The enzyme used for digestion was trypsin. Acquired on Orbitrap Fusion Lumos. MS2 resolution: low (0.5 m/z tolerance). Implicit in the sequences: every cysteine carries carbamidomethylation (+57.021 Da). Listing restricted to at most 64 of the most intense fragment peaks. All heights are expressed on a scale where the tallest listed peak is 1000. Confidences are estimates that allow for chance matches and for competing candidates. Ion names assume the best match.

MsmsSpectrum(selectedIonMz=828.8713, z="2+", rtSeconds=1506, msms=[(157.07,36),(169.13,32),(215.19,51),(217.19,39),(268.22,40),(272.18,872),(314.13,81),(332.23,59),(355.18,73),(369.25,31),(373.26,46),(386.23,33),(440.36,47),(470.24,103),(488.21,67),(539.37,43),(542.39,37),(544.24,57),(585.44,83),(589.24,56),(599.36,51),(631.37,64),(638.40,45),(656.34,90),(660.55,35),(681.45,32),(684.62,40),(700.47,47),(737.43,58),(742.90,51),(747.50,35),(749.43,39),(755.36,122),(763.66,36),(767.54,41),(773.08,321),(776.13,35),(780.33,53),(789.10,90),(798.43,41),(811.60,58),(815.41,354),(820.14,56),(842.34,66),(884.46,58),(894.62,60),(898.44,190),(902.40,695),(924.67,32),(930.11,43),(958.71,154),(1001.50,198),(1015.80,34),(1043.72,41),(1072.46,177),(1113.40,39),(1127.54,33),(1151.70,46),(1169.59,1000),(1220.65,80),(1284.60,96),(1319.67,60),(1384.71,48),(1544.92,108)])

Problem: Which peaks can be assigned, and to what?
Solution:
m/z 589.24: y5
m/z 815.41: y7 +PE
m/z 902.40: y8 +S
m/z 1001.50: y9 +V
m/z 1072.46: y10 +A
m/z 1169.59: y11 +P
m/z 1284.60: y12 +D
m/z 373.26: b4
m/z 488.21: b5 +D
m/z 656.34: b7 +PA
m/z 755.36: b8 +V
m/z 842.34: b9 +S
m/z 369.25: y3-H2O
m/z 798.43: y7-NH3
m/z 884.46: y8-H2O
m/z 1151.70: y11-H2O
m/z 355.18: b4-H2O
m/z 470.24: b5-H2O
m/z 638.40: b7-H2O
m/z 737.43: b8-H2O
m/z 1127.54: a12
m/z 272.18: y2 or b3
m/z 585.44: y11++ or b6

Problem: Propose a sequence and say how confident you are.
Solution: GVDTDPAVSPESDDPR
Reliability: confident, 99%

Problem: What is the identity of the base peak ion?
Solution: The identity of the m/z 1169.59 peak is y11: the last 11 residues (PAVSPESDDPR), charge 1+.

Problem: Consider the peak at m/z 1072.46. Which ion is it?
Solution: m/z 1072.46 is identified as y10, representing the last 10 residues (AVSPESDDPR), charge 1+.